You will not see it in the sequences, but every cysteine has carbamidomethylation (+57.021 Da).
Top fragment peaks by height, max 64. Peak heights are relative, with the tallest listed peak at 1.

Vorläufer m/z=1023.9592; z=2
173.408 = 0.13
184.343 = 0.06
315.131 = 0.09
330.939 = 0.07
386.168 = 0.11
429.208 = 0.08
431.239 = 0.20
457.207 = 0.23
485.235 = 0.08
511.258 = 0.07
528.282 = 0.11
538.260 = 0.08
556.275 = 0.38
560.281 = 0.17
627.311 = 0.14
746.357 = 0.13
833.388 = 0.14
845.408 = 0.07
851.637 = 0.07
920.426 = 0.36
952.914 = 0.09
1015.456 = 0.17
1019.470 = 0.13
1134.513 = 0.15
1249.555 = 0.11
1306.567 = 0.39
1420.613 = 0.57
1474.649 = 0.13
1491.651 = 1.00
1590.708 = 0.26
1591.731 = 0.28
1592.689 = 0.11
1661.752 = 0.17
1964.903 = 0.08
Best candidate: AAGGEAVANGDDVSSWEGAQR (firm, 99%)
Modifications: none; Molecular formula: C83H127N27O34; Mass error: -0.0 ppm; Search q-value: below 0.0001; Taxon: Ferrimicrobium acidiphilum; Residues the ladder does not order: G3-E5, D12-V13, G18-R21
Explained peaks: 315.13 = int(AGGE), 386.17 = b5, 429.21 = a6, 431.24 = y4, 457.21 = b6, 528.28 = a7, 538.26 = b7-H2O, 556.28 = b7, 560.28 = y5, 627.31 = b8, 746.36 = y6, 833.39 = y7, 920.43 = y8, 952.91 = y19 2+, 1015.46 = precursor-NH3 2+, 1134.51 = y10, 1249.56 = y11, 1306.57 = y12, 1420.61 = y13, 1491.65 = y14, 1590.71 = y15, 1661.75 = y16

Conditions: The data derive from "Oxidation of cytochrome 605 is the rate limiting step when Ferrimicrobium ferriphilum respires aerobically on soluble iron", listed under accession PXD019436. The analysed material came from Ferrimicrobium acidiphilum DSM 19497. Sample details: strain: DSM 19497; material: cells. Digestion was done with trypsin. Spectra were acquired by HCD fragmentation; the instrument was Orbitrap Fusion.